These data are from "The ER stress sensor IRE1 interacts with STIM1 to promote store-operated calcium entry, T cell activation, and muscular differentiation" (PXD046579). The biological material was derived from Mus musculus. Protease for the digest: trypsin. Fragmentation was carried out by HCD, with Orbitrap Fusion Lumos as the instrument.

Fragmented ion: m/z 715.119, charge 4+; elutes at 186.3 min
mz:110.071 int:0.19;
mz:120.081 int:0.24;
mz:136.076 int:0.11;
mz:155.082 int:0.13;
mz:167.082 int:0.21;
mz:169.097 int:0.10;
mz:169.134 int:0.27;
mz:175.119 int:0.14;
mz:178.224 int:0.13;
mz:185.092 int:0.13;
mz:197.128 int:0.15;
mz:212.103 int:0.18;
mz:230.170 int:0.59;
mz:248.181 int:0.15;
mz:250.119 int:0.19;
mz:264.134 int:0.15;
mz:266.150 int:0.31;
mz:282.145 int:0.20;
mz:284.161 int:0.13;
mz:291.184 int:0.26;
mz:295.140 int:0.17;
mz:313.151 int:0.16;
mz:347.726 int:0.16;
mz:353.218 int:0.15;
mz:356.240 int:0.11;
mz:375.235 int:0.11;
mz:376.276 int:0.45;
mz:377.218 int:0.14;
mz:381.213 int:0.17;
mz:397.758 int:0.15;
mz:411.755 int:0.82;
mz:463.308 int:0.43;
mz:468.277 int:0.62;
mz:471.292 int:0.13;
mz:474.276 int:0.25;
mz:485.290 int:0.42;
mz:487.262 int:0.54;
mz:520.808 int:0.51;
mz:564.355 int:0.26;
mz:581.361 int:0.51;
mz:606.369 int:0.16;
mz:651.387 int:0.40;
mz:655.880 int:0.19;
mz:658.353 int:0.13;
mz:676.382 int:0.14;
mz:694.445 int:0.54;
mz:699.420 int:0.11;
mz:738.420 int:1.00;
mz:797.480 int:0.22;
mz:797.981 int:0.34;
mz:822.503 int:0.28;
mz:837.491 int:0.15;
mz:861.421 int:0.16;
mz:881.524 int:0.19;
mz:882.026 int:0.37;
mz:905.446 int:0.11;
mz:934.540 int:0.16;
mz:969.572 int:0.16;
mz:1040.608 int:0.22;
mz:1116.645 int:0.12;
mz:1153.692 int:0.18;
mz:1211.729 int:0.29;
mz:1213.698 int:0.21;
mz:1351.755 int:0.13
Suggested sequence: [+229.1629]-THLLQFALES[+79.9663]PPIS[+79.9663]PVSSTSK[+229.1629] (99%)
Elemental formula: C117[13C]8H205N27[15N]2O42P2; Share of listed intensity explained: 63%; Cleavages seen: 14 of 20; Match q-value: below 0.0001; Protein: E3 ubiquitin-protein ligase RAD18 (Rad18, Q9QXK2); Protein's organism: Mus musculus; Order taken from the database: T1-H2, E9-S14
What each peak is: 376.276 [y1 +K[+229.1629]]; 463.308 [y2 +S]; 564.355 [y3 +T]; 651.387 [y4 +S]; 738.420 [y5 +S]; 837.491 [y6 +V]; 934.540 [y7 +P]; 468.277 [b2 +[+229.1629]-TH]; 581.361 [b3 +L]; 291.184 [b3(2+)]; 694.445 [b4 +L]; 347.726 [b4(2+)]; 822.503 [b5 +Q]; 411.755 [b5(2+)]; 969.572 [b6 +F]; 485.290 [b6(2+)]; 1040.608 [b7 +A]; 520.808 [b7(2+)]; 1153.692 [b8 +L]; 1116.645 [y9-H3PO4]; 1213.698 [y10-H3PO4]; 655.880 [y11-H3PO4(2+)]; 1351.755 [b10-H3PO4]; 676.382 [b10-H3PO4(2+)]; 169.134 [int. PV-CO]; 197.128 [int. PV]; 266.150 [int. PVS-H2O]; 284.161 [int. PVS]; 110.071 [imm(H)]; 120.081 [imm(F)]; 230.170 [whole tag]